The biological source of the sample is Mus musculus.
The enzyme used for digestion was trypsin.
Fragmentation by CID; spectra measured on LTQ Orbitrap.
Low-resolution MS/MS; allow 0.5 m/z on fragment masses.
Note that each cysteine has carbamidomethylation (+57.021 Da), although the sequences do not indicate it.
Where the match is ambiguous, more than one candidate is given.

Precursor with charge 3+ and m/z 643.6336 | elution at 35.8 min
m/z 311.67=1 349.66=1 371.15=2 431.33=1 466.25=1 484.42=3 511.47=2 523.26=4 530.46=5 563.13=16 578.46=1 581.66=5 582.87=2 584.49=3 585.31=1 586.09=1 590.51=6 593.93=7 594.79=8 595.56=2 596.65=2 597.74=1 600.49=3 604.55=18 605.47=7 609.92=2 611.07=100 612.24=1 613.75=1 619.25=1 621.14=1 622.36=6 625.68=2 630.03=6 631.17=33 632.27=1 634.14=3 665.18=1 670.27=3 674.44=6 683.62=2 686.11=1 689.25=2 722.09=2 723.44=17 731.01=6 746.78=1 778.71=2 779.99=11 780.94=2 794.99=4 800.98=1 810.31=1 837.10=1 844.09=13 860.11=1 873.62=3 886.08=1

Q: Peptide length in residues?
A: It contains 16 residues.

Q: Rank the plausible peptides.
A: IEKIGEGT(ph)Y(ph)GVVYKGR, almost certain, 98%

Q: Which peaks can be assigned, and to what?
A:
622.36: y5
511.47: y8^2
723.44: y12^2
779.99: y13^2
844.09: y14^2
563.13: y14^3
371.15: b3
484.42: b4
670.27: b6
674.44: y12-98^2
731.01: y13-98^2
794.99: y14-98^2
611.07: p-98^3

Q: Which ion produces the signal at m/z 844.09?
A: The signal at m/z 844.09 corresponds to y14^2, namely the last 14 residues (KIGEGTYGVVYKGR), charge 2+.

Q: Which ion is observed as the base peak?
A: The ion p-98^3 accounts for m/z 611.07: the whole peptide after loss of phosphoric acid.